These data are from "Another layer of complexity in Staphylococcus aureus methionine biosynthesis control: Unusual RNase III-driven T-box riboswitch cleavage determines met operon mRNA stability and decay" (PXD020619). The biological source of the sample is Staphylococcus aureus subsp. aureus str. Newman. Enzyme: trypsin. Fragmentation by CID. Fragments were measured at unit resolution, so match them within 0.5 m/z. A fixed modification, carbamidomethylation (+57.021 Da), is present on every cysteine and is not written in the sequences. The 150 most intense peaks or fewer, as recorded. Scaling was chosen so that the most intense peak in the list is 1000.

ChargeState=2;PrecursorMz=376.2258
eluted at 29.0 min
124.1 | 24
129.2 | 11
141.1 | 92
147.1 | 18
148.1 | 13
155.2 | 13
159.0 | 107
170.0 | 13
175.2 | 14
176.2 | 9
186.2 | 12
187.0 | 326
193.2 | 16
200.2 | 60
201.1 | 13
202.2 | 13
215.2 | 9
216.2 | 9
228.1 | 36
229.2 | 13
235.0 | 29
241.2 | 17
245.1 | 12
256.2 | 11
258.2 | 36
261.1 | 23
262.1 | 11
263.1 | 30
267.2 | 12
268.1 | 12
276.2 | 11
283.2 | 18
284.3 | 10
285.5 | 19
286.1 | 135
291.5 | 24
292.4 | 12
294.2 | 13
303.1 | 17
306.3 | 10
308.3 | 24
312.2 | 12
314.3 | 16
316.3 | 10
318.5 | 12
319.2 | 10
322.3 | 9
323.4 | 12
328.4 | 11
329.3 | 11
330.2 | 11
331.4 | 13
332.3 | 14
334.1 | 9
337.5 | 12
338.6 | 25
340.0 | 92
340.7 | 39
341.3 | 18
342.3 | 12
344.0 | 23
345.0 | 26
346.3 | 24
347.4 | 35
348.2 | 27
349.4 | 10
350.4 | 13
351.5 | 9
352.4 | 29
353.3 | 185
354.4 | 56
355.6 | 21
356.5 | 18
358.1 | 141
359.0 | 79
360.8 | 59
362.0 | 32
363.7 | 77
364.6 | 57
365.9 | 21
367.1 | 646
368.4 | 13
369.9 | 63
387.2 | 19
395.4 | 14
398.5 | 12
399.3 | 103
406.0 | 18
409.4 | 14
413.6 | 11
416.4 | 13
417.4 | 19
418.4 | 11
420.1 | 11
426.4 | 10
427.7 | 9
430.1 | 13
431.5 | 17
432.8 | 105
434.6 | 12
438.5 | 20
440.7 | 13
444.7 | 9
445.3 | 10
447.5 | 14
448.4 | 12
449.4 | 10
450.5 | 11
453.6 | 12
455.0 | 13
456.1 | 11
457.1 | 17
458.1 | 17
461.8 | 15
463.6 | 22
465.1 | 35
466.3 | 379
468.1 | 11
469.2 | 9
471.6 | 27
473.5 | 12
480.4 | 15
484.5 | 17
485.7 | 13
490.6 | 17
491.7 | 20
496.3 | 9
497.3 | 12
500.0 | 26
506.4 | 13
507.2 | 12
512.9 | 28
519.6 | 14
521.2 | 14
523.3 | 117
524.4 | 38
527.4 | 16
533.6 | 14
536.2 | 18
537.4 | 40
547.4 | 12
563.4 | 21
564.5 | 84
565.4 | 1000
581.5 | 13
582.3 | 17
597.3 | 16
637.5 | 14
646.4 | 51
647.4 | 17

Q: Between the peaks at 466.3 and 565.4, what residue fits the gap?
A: The residue matching the gap of 99.1 is valine (V), residue mass 99.1.

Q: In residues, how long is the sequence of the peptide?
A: It contains 7 residues.

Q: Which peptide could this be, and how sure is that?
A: GEVLPTK[+8.0142]
Reliability: very likely, 95%
Lower-ranked matches: none close

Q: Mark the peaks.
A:
159.0,a2+
187.0,b2+
258.2,a3+
286.1,b3+
353.3,y3+
354.4,y3+ isotope
367.1,parent-H2O++
399.3,b4+
466.3,y4+
565.4,y5+

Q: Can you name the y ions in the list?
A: y3, y4 and y5.

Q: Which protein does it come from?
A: Small ribosomal subunit protein uS3 (rpsC, A6QJ86), residues 204 to 210.

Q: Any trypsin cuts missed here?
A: Count: 0.